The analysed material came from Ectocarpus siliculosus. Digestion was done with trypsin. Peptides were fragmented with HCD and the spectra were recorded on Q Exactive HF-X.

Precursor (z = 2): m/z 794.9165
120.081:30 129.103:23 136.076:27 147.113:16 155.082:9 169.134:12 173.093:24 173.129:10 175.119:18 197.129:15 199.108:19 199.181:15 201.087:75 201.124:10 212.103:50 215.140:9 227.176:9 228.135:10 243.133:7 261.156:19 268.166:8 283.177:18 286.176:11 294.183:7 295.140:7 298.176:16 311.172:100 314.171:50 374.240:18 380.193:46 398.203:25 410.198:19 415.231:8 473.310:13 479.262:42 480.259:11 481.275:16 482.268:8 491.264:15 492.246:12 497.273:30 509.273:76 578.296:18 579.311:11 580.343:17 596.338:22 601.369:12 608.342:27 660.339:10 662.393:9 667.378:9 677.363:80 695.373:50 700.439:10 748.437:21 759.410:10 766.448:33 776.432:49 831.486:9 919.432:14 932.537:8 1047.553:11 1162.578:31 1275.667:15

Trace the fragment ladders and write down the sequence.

A neutral mass of 1587.818 Da follows from the precursor at m/z 794.9165 with charge 2+.

y ions in order from the C-terminus, measured from water plus a proton (19.018):
y1 147.113: +128.095 = K
y2 261.156: +114.043 = N
y3 374.240: +113.084 = L/I
y4 473.310: +99.070 = V
y5 601.369: +128.059 = Q
y6 700.439: +99.070 = V
y7 831.486: +131.047 = M
y8 932.537: +101.051 = T
y9 1047.553: +115.016 = D
y10 1162.578: +115.025 = D
y11 1275.667: +113.089 = L/I
From: last y ion; to: whole peptide (MH+); difference: 313.16 = an unassigned stretch

b-ion ladder, read starting at the N-terminus, from a single proton (1.007):
b2 201.087: +200.080 = a gap that may be A + E (this step gives no order)
b3 314.171: +113.084 = L/I

Reading, N- to C-terminus: {200.080}LLDDTMVQVLNK (unresolved stretches are given as masses). Each L may be isoleucine.

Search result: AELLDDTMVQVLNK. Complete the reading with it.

- AE: calculated 200.080, observed 200.080
Its calculated mass is 1587.818 Da, and the precursor gives 1587.818.

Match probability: 99%
Fragment ions: 201.087 [b2], 314.171 [b3], 1162.578 [y10], 173.093 [a2], 129.103 [y1-H2O], 261.156 [y2], 374.240 [y3], 147.113 [y1], 1275.667 [y11], 473.310 [y4], 601.369 [y5], 1047.553 [y9], 286.176 [a3], 700.439 [y6], 831.486 [y7], 932.537 [y8]